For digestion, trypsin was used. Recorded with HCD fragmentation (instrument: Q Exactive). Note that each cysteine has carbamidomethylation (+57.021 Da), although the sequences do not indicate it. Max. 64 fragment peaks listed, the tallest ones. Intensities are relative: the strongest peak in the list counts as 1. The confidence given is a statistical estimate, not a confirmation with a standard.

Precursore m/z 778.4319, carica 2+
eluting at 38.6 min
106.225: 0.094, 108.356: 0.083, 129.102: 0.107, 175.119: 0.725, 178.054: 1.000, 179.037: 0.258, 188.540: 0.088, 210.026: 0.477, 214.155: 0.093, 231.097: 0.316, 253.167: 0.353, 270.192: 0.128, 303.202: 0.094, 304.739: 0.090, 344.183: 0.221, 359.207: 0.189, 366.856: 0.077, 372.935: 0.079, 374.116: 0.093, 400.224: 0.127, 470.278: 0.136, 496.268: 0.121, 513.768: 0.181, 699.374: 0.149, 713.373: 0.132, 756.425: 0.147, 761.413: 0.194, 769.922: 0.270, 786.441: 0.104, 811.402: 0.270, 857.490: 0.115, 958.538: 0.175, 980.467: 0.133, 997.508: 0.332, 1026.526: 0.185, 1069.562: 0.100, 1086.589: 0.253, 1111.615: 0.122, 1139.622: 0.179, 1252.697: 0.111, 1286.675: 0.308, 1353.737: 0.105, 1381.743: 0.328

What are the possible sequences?
1. LRAEQTAANALLER (firm)

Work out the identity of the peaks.
y1: 175.12
y7: 786.44
y8: 857.49
y9: 958.54
y10: 1086.59
y12: 1286.68
b2: 270.19
b4: 470.28
b6: 699.37
b10: 1026.53
b10^2+: 513.77
b11: 1139.62
b12: 1252.70
b13: 1381.74
y3-NH3: 400.22
y10-NH3: 1069.56
y13-NH3^2+: 713.37
b2-NH3: 253.17
a11: 1111.62
precursor-NH3^2+: 769.92

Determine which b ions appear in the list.
b2, b4, b6, b10, b11, b12 and b13.